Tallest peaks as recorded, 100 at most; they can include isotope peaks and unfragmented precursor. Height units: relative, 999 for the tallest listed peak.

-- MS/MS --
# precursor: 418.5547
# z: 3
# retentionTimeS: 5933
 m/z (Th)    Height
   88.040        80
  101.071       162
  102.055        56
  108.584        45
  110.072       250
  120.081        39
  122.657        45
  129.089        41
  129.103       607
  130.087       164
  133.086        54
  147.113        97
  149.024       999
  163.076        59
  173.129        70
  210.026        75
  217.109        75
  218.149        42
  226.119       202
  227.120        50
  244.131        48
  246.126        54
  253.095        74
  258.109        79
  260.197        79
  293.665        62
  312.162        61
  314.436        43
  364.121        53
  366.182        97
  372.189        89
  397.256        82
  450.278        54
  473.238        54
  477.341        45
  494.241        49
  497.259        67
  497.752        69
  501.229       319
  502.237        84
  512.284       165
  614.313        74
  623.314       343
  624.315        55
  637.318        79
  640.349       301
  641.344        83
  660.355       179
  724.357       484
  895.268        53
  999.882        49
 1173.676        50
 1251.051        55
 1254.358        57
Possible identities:
  DKQEIQDHLK, 99%
Molecular formula: C53H88N16O19; Explained intensity: 61%; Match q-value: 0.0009; Protein match: tRNA uridine 5-carboxymethylaminomethyl modification enzyme MnmG (mnmG, A0A7K1NYV0); Protein's organism: Helicobacter pylori; Observed mass: 1252.642 Da
Matched peaks:
  88.040 a1
  101.071 imm(Q)
  102.055 imm(E)
  110.072 imm(H)
  129.103 y1-H2O
  130.087 y1-NH3
  147.113 y1
  226.119 b2-H2O
  227.120 b2-H2O M+1
  244.131 b2
  253.095 internal DH
  258.109 internal QE
  260.197 y2
  312.162 y5-NH3^2
  372.189 b3
  397.256 y3
  473.238 a4
  497.259 y8-NH3^2
  501.229 b4
  502.237 b4 M+1
  512.284 y4
  614.313 b5
  623.314 y5-NH3
  624.315 y5-NH3 M+1
  640.349 y5
  724.357 b6-H2O

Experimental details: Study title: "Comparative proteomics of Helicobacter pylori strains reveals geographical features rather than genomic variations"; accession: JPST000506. Conditions of this sample: organism: Helicobacter pylori. Proteolysis: trypsin.